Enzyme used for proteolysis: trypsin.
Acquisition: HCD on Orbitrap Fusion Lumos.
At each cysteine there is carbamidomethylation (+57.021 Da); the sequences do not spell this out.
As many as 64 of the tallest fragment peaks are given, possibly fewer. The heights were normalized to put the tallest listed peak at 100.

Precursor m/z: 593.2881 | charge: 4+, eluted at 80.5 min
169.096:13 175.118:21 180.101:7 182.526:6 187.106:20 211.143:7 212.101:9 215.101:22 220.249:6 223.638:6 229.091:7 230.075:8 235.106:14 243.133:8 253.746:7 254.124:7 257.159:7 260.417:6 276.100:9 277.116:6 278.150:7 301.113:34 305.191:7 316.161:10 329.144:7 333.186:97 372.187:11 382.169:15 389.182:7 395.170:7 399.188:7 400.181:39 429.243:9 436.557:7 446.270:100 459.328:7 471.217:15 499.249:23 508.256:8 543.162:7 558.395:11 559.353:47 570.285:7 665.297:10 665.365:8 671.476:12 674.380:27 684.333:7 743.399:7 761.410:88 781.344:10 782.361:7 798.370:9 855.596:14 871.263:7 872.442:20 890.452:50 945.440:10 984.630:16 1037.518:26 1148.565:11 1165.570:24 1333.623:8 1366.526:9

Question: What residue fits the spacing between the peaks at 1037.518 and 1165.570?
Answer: With a residue mass of 128.059, glutamine (Q) matches the gap of 128.052.

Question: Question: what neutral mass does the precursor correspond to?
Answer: Take the m/z, subtract 1.00728, multiply what remains by 4, and you get 2369.123 Da.

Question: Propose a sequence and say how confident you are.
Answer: VDGGAVANNFLM(ox)QFQ(deam)SDILGTR, 99%

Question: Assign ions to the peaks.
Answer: y_4 = 446.270; y_3 = 333.186; y_7 = 761.410; y_8 = 890.452; y_5 = 559.353; b_5 = 400.181; int(DGGA) = 301.113; y_6 = 674.380; y_9 = 1037.518; y_10 = 1165.570; b_6 = 499.249; b_2 = 215.101; y_1 = 175.118; a_2 = 187.106; y_8-H2O = 872.442; b_5-H2O = 382.169; a_5 = 372.187; b_10 = 945.440; y_3-NH3 = 316.161; b_9-NH3 = 781.344; int(M(ox)Q) = 276.100; b_9 = 798.370; y_4-NH3 = 429.243; int(DGG) = 230.075; b_13 = 1333.623; b_8 = 684.333; int(LM(ox)Q) = 389.182; int(NN) = 229.091; b_4 = 329.144; b_7 = 570.285; y_7-H2O = 743.399; y_4^2+ = 223.638; int(FQ(deam)) = 277.116

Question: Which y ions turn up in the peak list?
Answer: y1, y3, y4, y5, y6, y7, y8, y9 and y10.

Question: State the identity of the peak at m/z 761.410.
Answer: The ion observed at m/z 761.410 is y_7. It represents the last 7 residues (SDILGTR), charge 1+.